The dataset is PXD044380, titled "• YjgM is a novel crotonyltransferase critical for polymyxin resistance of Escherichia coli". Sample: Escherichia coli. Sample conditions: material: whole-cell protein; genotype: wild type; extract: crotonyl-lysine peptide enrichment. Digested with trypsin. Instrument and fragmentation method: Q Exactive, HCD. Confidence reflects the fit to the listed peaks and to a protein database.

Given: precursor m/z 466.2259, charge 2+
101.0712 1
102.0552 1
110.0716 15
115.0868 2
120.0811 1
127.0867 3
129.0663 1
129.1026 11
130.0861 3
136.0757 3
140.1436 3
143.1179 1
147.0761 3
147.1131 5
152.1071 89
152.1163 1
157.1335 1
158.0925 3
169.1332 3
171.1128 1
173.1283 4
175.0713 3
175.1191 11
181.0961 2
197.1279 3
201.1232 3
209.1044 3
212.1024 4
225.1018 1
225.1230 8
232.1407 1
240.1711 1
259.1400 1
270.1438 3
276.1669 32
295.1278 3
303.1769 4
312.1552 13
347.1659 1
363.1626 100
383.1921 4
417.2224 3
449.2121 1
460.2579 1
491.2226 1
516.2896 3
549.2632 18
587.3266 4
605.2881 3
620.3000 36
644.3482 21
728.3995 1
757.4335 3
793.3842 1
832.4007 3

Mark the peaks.
158.09 = y1-NH3, 175.12 = y1, 259.14 = y2-NH3, 276.17 = y2, 295.13 = b2-NH3, 312.16 = b2, 383.19 = b3, 549.26 = y5, 620.30 = y6

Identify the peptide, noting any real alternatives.
DK(cr)AGTDTR, 0.98

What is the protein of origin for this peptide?
Exoribonuclease 2 (rnb, Q8X7D6), residues 556 to 563.

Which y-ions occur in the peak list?
y1, y2, y5 and y6.

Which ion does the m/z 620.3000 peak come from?
Peak at m/z 620.3000, assigned y6: the last 6 residues (AGTDTR), charge 1+.